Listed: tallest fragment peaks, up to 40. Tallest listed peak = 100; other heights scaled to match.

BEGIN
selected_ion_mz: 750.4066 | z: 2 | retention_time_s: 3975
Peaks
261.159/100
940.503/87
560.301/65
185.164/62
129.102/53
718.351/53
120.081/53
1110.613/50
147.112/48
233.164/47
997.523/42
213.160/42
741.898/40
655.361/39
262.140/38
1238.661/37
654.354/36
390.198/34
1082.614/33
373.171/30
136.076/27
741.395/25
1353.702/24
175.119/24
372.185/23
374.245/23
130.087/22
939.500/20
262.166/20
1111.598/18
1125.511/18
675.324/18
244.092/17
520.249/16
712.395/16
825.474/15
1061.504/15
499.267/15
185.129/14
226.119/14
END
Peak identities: 129.102 y1-H2O, 130.087 y1-NH3, 147.112 y1, 244.092 internal-QD, 262.140 y2, 372.185 y3-H2O, 373.171 y3-NH3, 390.198 y3, 499.267 b9++, 560.301 y5, 675.324 y6, 712.395 b6, 741.395 precursor-H2O++, 741.898 precursor-NH3++, 825.474 b7, 940.503 b8, 997.523 b9, 1082.614 a10, 1110.613 b10, 1238.661 b11, 1353.702 b12
Sequences that fit: {"IRAEELLDGIQDK": "near certain"}
Precursor mass error: -0.3 ppm | Matched intensity: 53%

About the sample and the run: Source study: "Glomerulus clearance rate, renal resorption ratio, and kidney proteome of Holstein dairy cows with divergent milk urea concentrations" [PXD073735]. Sample organism: Bos taurus. Digestion enzyme: trypsin. Data acquired on Q Exactive HF.